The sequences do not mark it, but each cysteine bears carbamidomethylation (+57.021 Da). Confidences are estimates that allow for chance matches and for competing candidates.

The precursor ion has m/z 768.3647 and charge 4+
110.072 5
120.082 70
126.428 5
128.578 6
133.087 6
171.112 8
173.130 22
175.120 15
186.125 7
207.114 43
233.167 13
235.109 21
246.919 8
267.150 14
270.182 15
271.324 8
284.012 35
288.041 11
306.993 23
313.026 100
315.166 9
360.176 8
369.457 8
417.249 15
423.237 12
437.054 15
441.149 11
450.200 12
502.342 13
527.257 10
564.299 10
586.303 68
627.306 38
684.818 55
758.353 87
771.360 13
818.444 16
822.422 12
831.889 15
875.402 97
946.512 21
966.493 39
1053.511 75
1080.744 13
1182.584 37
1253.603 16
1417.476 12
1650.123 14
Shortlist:
1. VGIFLDM(ox)GMQNVSFFDAESGSHVYTFR	0.50
2. VGIFLDMGM(ox)QNVSFFDAESGSHVYTFR	0.50
The peaks do not settle the modification site.
What each peak is (first sequence): 875.402 y15²⁺ | 758.353 y13²⁺ | 1053.511 y9 | 120.082 imm F | 586.303 y4 | 684.818 y12²⁺ | 207.114 int. SF-CO | 966.493 y8 | 627.306 y11²⁺ | 235.109 int. SF | 1253.603 y11 | 270.182 b3 | 831.889 y14²⁺ | 417.249 b4 | 175.120 y1 | 822.422 y6 | 423.237 y3 | 527.257 y9²⁺ | 171.112 int. GI | 110.072 imm H

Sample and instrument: Source species: Homo sapiens. Enzyme: trypsin. Tandem mass spectra were obtained by HCD.